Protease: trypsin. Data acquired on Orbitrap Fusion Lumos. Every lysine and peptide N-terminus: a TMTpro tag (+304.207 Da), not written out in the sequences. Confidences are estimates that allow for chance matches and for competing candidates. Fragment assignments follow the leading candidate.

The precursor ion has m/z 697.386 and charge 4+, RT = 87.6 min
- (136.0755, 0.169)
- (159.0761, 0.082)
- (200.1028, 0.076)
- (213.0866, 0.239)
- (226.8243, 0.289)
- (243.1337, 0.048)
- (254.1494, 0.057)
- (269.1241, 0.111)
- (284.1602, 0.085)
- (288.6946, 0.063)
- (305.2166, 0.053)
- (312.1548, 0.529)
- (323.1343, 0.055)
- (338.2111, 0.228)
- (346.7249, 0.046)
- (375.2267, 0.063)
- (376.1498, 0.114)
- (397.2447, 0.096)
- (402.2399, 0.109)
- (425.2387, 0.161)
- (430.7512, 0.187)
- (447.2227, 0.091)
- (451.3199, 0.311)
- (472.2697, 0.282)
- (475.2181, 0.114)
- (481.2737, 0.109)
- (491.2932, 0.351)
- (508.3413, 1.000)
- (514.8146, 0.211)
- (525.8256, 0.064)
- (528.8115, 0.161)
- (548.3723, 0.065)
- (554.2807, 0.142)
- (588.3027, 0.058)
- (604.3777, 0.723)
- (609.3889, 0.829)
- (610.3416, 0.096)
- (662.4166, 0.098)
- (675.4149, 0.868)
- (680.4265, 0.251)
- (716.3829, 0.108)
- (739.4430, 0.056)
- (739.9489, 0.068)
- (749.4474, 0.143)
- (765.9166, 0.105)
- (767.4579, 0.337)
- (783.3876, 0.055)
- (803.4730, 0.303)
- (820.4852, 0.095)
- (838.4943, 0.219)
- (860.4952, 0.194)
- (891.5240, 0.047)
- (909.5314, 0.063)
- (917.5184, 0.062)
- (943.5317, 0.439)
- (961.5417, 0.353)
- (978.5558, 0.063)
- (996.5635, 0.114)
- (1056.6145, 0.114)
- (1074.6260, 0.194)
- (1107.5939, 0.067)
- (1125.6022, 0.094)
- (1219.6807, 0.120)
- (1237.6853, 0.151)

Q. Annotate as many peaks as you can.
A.
- y1 +K, 451.3199
- y2 +G, 508.3413
- y3 +T, 609.3889
- y4 +A, 680.4265
- y5 +S, 767.4579
- y6 +A, 838.4943
- y7 +A, 909.5314
- y8 +S, 996.5635
- y9 +E, 1125.6022
- b1 +W, 491.2932
- b2 +L, 604.3777
- b3 +A, 675.4149
- b4 +Q, 803.4730
- b5 +G, 860.4952
- b6 +T, 961.5417
- b7 +I, 1074.6260
- b8 +Y, 1237.6853
- y4-18, 662.4166
- y5-18, 749.4474
- y5-18(2+), 375.2267
- y6-18, 820.4852
- y7-18, 891.5240
- y8-18, 978.5558
- y9-18, 1107.5939
- b6-18, 943.5317
- b7-18, 1056.6145
- b8-18, 1219.6807
- internal GT, 159.0761
- internal AQ, 200.1028
- internal PD, 213.0866
- internal IE, 243.1337
- internal PDV, 312.1548
- internal YPD, 376.1498
- internal PDVI, 425.2387
- internal YPDV, 475.2181
- internal PDVIE, 554.2807
- immonium Y, 136.0755
- cleaved tag, 305.2166

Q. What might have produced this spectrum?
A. WLAQGTIYPDVIESAASATGK (firm)

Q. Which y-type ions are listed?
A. y1, y2, y3, y4, y5, y6, y7, y8 and y9.